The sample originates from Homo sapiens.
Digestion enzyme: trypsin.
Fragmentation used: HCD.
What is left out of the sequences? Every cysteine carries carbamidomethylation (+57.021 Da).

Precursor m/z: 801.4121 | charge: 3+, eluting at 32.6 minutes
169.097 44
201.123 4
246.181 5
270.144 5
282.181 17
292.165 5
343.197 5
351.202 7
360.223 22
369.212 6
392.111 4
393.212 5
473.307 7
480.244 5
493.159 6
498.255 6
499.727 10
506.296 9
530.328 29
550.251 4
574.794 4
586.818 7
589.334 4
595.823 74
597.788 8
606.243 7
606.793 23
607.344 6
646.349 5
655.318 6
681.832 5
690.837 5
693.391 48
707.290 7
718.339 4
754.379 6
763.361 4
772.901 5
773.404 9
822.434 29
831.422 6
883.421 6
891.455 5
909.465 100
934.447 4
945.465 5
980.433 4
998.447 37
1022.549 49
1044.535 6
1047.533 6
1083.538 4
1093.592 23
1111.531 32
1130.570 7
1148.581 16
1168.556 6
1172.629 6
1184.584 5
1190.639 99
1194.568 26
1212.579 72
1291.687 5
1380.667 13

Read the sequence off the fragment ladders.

Since the precursor at m/z 801.4121 has charge 3+, its neutral mass is 2401.214 Da.

y ions, from the C-terminus, starting at water plus a proton (19.018):
y2 246.181: +227.163 = tentatively K + V, order unknown
y3 360.223: +114.042 = N
y4 473.307: +113.084 = L/I
y5 530.328: +57.021 = G
y6 693.391: +163.063 = Y
y7 822.434: +129.043 = E
y8 909.465: +87.031 = S
y9 1022.549: +113.084 = L/I
y10 1093.592: +71.043 = A
y11 1190.639: +97.047 = P
y12 1291.687: +101.048 = T
Subtract the last y ion from the whole peptide (MH+): 1110.53 = an open gap

b series (read from the N-terminus; start 1.007, a proton):
b2 292.165: +291.158 = tentatively K + Y, order unknown
b3 393.212: +101.047 = T
b4 506.296: +113.084 = L/I
b5 607.344: +101.048 = T
b6 754.379: +147.035 = M(+15.99)
b7 883.421: +129.042 = E
b8 998.447: +115.026 = D
b9 1111.531: +113.084 = L/I
b10 1212.579: +101.048 = T
b12 1380.667: +168.088 = tentatively A + P, order unknown

Reading, N- to C-terminus: [291.158]TLTM(+15.99)EDLTPALSEYGLN[227.163] (unresolved stretches are given as masses). Any L could be I.

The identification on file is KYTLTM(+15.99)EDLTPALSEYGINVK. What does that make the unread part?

KY accounts for the 291.158 gap (calc. 291.158).
VK accounts for the 227.163 gap (calc. 227.163).
The peptide's calculated mass is 2401.209 Da.

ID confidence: 0.99
Interpreted peaks:
| m/z | ion |
|---|---|
| 169.097 | internal PA |
| 201.123 | internal LS |
| 246.181 | y2 |
| 270.144 | internal TPA |
| 282.181 | internal PAL |
| 292.165 | b2 |
| 343.197 | y3-NH3 |
| 360.223 | y3 |
| 369.212 | internal PALS |
| 392.111 | internal M(+15.99)ED |
| 393.212 | b3 |
| 473.307 | y4 |
| 493.159 | internal TM(+15.99)ED |
| 498.255 | internal PALSE |
| 499.727 | b8++ |
| 506.296 | b4 |
| 530.328 | y5 |
| 586.818 | y11-H2O++ |
| 589.334 | b5-H2O |
| 595.823 | y11++ |
| 597.788 | b10-H2O++ |
| 606.793 | b10++ |
| 607.344 | b5 |
| 646.349 | y12++ |
| 655.318 | b11++ |
| 681.832 | b12-H2O++ |
| 690.837 | b12++ |
| 693.391 | y6 |
| 754.379 | b6 |
| 822.434 | y7 |
| 883.421 | b7 |
| 891.455 | y8-H2O |
| 909.465 | y8 |
| 934.447 | b8-CH4SO |
| 980.433 | b8-H2O |
| 998.447 | b8 |
| 1022.549 | y9 |
| 1047.533 | b9-CH4SO |
| 1083.538 | a9 |
| 1093.592 | y10 |
| 1111.531 | b9 |
| 1148.581 | b10-CH4SO |
| 1172.629 | y11-H2O |
| 1184.584 | a10 |
| 1190.639 | y11 |
| 1194.568 | b10-H2O |
| 1212.579 | b10 |
| 1291.687 | y12 |
| 1380.667 | b12 |